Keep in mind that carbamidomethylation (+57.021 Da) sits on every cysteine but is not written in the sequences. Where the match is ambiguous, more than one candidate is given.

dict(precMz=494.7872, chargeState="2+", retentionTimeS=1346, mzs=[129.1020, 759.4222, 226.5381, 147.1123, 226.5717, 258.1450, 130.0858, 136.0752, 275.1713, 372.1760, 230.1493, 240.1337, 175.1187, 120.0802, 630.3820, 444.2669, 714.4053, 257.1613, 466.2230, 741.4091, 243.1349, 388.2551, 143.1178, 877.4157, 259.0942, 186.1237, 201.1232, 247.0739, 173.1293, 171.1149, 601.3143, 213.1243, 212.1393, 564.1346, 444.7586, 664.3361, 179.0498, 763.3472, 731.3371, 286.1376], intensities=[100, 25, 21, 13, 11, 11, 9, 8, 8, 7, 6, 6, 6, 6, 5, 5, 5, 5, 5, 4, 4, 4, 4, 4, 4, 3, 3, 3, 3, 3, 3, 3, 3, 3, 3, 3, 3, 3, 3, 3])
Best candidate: TKEELIQK
ID confidence: 99%
Modified residues: none
Elemental formula: C43H77N11O15
Calculated monoisotopic mass: 987.5601 Da
Error: -0.2 ppm
Intensity explained: 66%
Bonds covered: 6 of 7
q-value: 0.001
Protein: Diguanylate cyclase (GGDEF) domain-containing protein (Ferpe_0074, H9U9P3)
Residues: 13-20
Taxon: Fervidobacterium pennivorans
Residues the ladder does not order: E4-L5
Explained peaks: y1-18 129.1020 | y1-17 130.0858 | y1 147.1123 | b2-18 212.1393 | b2-17 213.1243 | b2 230.1493 | y2-18 257.1613 | y2-17 258.1450 | y2 275.1713 | internal EEL 372.1760 | y3 388.2551 | y7^2 444.2669 | b5 601.3143 | y5 630.3820 | b6 714.4053 | y6-18 741.4091 | y6 759.4222

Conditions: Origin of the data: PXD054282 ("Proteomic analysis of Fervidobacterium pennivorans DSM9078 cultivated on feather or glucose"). Taxon: Fervidobacterium pennivorans DSM 9078. The sample: strain: DSM 9078; genome: CP003260. The peptides come from proteins digested with trypsin. Tandem mass spectra were obtained on Orbitrap Exploris 480.